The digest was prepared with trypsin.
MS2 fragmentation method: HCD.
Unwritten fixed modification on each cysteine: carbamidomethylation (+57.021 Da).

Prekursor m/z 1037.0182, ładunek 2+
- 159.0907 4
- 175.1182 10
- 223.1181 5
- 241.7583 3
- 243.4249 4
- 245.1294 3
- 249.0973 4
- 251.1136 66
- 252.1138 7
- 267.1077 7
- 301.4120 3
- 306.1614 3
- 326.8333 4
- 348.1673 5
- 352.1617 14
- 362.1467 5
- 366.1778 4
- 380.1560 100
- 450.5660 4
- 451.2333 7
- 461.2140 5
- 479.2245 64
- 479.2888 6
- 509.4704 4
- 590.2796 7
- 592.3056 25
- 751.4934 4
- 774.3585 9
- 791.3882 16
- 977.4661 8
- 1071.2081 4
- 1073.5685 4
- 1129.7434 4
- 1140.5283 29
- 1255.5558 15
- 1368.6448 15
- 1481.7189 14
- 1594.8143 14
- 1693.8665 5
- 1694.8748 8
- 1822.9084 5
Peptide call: [Acetyl]-AHEVILLDYWPSPFGMR 99%
Modifications: acetylation on the N-terminus; Calculated monoisotopic mass: 2072.0190 Da; Precursor error: +1.4 ppm; Explained intensity: 89%; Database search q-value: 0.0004; Precursor neutral mass: 2072.022 Da
Peak labels: Imm-W at 159.0907; y1+ at 175.1182; a2+ at 223.1181; int. PF at 245.1294; int. HE-H2O at 249.0973; b2+ at 251.1136; int. HE at 267.1077; y2+ at 306.1614; int. HEV-H2O at 348.1673; a3+ at 352.1617; b3-H2O+ at 362.1467; int. HEV at 366.1778; b3+ at 380.1560; b4-H2O+ at 461.2140; b4+ at 479.2245; y5-NH3+ at 590.2796; b5+ at 592.3056; y7-NH3+ at 774.3585; y7+ at 791.3882; y8+ at 977.4661; y9+ at 1140.5283; y10+ at 1255.5558; y11+ at 1368.6448; y12+ at 1481.7189; y13+ at 1594.8143; y14+ at 1693.8665; y14+ isotope at 1694.8748; y15+ at 1822.9084